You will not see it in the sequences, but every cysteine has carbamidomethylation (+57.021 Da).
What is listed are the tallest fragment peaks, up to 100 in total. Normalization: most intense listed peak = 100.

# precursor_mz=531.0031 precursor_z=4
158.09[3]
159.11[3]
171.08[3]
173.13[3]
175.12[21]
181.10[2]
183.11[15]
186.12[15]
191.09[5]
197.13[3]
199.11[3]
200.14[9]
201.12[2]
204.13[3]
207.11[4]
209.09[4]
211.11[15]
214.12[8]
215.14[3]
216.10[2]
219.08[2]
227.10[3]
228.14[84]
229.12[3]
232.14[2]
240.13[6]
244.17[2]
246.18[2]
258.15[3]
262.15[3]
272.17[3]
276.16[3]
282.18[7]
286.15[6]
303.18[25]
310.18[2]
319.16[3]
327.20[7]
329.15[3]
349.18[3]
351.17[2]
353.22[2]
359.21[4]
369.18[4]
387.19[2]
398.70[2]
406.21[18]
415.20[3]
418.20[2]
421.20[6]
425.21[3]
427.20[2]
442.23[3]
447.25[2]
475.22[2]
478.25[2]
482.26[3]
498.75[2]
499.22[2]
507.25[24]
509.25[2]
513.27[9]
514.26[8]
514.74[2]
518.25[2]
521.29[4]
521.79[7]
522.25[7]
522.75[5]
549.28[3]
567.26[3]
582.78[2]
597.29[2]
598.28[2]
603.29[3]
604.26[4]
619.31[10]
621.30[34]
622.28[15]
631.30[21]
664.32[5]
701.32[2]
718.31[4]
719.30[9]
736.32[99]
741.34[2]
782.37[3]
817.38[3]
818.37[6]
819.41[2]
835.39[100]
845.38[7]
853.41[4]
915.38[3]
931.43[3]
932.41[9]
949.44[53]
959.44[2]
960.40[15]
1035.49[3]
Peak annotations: 276.16: y2 +EK; 478.25: y4 +TT; 549.28: y5 +A; 664.32: y6 +D; 1035.49: y9 +NEK; 518.25: y9++; 582.78: y10++ +E; 631.30: y11++ +P; 421.20: y11+++; 258.15: b2 +EK; 387.19: b3 +E; 509.25: y9-H2O++; 240.13: b2-H2O; 369.18: b3-H2O; 482.26: b4-H2O; 597.29: b5-H2O; 598.28: b5-NH3; 741.34: b7-H2O
Peptide matches:
- EKELDSGTPENEKDATTEK 0.90
Modified residues: none; Matched intensity: 9%; Order taken from the database: E1-K2, L4-T8, N11-K13, E18-K19

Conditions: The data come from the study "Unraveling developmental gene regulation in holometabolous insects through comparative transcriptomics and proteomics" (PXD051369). Source species: Bombyx mori. The protease here was trypsin. Fragmentation: HCD; instrument: Orbitrap Exploris 480.